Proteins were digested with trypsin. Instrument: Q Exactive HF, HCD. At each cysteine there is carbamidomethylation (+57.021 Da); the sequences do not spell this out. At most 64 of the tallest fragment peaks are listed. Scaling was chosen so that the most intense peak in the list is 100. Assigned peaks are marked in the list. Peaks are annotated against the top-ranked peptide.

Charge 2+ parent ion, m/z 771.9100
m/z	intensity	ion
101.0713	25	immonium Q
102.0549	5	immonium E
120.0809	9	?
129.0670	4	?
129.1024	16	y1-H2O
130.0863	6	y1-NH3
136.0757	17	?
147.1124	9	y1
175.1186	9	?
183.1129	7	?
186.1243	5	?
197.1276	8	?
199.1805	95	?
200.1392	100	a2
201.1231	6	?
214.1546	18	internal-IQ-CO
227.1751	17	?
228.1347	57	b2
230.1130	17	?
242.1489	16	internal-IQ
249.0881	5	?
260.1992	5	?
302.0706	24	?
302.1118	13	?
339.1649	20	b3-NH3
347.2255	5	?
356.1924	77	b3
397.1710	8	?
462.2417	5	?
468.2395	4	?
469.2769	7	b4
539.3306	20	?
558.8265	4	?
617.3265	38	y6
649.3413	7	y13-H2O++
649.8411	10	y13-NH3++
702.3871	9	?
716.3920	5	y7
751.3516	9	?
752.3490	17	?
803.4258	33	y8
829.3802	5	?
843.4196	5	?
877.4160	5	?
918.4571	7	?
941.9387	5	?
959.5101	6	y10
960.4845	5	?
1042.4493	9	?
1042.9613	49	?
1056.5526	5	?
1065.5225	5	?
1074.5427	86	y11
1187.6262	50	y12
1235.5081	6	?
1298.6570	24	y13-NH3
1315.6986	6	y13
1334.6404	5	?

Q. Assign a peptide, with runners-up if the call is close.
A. NIQIN[Deamidated]GVSVGGLNEK, 98%